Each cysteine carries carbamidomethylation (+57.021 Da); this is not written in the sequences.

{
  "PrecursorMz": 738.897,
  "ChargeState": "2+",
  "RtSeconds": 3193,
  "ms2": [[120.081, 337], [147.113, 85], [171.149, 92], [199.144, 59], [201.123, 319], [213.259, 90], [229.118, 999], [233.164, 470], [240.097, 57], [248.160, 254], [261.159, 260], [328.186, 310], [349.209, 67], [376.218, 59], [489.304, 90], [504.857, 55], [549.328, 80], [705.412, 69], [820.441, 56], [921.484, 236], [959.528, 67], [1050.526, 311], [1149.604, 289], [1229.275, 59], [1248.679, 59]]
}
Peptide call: VEVVETDGVTVTTK (95%)
Modified residues: none
Monoisotopic mass: 1475.7719 Da
Matched intensity: 68%
Bond coverage: 10 of 13
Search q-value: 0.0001
Measured neutral mass: 1475.779 Da
Order not shown by the fragments: V1-E2, G8-V9, T10-V11
Peaks accounted for:
| m/z | ion |
|---|---|
| 147.11 | y_1 |
| 171.15 | VV-28 internal |
| 199.14 | VV internal |
| 201.12 | a_2 |
| 229.12 | b_2 |
| 248.16 | y_2 |
| 328.19 | b_3 |
| 349.21 | y_3 |
| 549.33 | y_5 |
| 705.41 | y_7 |
| 820.44 | y_8 |
| 921.48 | y_9 |
| 1050.53 | y_10 |
| 1149.60 | y_11 |
| 1248.68 | y_12 |

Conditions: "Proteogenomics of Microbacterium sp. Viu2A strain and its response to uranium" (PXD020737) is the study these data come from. The sample derives from Microbacterium sp. Sample conditions: strain: Viu2A. Enzymatic digestion was performed using trypsin. MS instrument: Q Exactive HF.